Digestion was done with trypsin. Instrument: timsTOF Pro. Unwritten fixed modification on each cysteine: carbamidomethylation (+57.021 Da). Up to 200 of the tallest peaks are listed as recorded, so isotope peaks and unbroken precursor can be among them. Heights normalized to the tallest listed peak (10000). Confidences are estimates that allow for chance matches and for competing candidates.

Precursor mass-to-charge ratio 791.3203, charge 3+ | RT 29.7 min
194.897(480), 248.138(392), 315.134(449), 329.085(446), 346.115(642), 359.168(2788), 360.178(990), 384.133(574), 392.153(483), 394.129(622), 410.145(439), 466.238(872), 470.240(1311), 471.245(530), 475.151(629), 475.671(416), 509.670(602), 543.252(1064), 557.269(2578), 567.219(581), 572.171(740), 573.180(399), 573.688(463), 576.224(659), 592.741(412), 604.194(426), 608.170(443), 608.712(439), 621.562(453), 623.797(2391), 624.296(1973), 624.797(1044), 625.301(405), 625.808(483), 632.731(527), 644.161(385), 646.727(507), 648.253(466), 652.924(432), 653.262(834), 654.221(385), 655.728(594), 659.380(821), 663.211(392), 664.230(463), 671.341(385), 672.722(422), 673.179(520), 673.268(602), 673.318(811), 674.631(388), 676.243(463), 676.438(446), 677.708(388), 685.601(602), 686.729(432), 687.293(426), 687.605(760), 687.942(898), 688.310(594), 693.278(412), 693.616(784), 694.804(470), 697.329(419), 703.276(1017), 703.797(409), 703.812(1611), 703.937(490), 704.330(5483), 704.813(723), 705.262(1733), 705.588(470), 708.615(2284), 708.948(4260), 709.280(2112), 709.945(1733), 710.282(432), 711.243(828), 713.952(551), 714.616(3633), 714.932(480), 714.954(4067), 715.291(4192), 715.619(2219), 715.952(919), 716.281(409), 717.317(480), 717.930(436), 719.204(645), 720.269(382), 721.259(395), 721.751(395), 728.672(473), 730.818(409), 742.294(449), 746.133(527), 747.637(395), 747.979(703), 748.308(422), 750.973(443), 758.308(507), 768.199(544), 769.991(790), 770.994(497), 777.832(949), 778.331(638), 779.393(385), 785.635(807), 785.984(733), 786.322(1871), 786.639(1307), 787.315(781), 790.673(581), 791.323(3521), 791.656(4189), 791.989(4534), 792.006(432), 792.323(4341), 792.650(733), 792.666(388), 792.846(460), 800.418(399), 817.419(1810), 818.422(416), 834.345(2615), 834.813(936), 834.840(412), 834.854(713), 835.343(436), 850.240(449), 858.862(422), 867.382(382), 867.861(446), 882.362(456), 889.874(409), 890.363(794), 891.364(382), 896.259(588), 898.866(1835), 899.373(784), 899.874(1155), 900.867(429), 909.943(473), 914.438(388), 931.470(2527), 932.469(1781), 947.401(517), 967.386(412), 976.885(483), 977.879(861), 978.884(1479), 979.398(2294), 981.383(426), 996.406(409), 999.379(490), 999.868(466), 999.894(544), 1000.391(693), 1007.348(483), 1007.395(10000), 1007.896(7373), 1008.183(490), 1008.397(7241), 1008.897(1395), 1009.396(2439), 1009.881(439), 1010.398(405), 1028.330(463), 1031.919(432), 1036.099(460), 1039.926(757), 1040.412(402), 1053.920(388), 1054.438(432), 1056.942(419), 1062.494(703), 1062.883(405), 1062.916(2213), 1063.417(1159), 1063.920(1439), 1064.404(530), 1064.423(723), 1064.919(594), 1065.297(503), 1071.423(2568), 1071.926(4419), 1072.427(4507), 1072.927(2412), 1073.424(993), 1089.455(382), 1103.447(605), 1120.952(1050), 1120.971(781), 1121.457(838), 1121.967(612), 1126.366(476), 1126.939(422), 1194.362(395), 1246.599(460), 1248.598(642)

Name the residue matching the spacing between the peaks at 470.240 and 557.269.
The distance between the peaks is 87.029, which fits the residue mass of serine (S), 87.032.

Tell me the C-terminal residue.
That is arginine (R).

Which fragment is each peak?
470.240 y4, 557.269 y5 +S, 704.330 y6 +F, 817.419 y7 +L, 931.470 y8 +N, 466.238 y8^2, 1062.494 y9 +M, 1246.599 y11 +PS, 623.797 y11^2, 703.812 y12^2 +C, 834.345 y14^2 +NM[+15.9949], 898.866 y15^2 +E, 978.884 y16^2 +C, 1007.395 y17^2 +G, 1071.423 y18^2 +Q, 714.616 y18^3, 1120.971 y19^2 +V, 747.637 y19^3, 359.168 b3 +MVQ, 576.224 b5 +GC, 705.262 b6 +E, 1126.366 b9 +NM[+15.9949]C, 914.438 y8-NH3, 694.804 y12-H2O^2, 889.874 y15-H2O^2, 890.363 y15-NH3^2, 1062.916 y18-NH3^2, 769.991 precursor-CH4SO^3, 785.635 precursor-NH3^3, 791.323 precursor^3, 346.115 internal-QGC, 543.252 internal-PSMNL, 471.245 y4 13C, 624.296 y11^2 13C, 624.797 y11^2 13C2, 625.301 y11^2 13C3, 714.954 y18^3 13C, 715.291 y18^3 13C2, 715.619 y18^3 13C3, 791.656 precursor^3 13C, 791.989 precursor^3 13C2, 792.323 precursor^3 13C3, 818.422 y7 13C, 834.840 y14^2 13C, 834.854 y14^2 13C, 835.343 y14^2 13C2, 899.373 y15^2 13C, 899.874 y15^2 13C2, 932.469 y8 13C, 1007.896 y17^2 13C, 1008.397 y17^2 13C2, 1008.897 y17^2 13C3, 1063.417 y18-NH3^2 13C, 1063.920 y18-NH3^2 13C2, 1064.423 y18-NH3^2 13C3, 1071.926 y18^2 13C, 1072.427 y18^2 13C2, 1072.927 y18^2 13C3

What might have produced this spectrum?
MVQGCENM[+15.9949]CPSMNLFSHGTR 0.99